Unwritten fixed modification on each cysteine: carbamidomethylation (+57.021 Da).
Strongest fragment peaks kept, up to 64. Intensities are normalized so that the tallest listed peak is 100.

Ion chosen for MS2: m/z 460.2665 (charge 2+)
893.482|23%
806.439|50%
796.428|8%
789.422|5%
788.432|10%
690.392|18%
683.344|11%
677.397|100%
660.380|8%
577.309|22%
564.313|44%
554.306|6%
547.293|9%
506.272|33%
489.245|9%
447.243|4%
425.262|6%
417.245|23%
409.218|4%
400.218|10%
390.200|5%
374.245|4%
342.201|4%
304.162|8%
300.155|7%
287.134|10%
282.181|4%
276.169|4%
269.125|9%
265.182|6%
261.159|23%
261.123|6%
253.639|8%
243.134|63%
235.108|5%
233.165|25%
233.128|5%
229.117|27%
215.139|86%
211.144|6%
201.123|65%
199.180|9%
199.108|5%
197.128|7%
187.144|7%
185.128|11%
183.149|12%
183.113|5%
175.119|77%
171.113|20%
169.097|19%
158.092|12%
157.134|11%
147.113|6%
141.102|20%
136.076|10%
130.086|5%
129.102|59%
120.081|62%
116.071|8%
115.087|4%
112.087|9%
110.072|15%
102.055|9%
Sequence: IELFLER
Chance of being right: 0.99
Competing matches: none
Chemical formula: C43H70N10O12
Error: +1.1 ppm
Bond coverage: 6 of 6
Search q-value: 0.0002
Protein's organism: Neurospora crassa
Measured neutral mass: 918.518 Da
Order not fixed by the main ion series: none
Matched peaks: 102.06: E immonium, 112.09: R-NH3 immonium, 120.08: F immonium, 158.09: y1-NH3, 175.12: y1, 215.14: a2, 233.17: int(LF-CO), 243.13: b2, 261.16: int(LF), 287.13: y2-NH3, 304.16: y2, 374.25: int(LFL), 390.20: int(ELF), 400.22: y3-NH3, 417.25: y3, 564.31: y4, 677.40: y5, 788.43: y6-H2O, 806.44: y6

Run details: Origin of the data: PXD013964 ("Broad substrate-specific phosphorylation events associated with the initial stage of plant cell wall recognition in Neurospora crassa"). The material is from Neurospora crassa. Recorded for this sample: strain: FGSC 2489; genotype: wild type; medium: Vogel's salts, pre-grown on 2% sucrose; treatment: glucomannodextrins; dose: 2 mM; time: 2 minute. Proteins were digested with trypsin. Recorded on Q Exactive.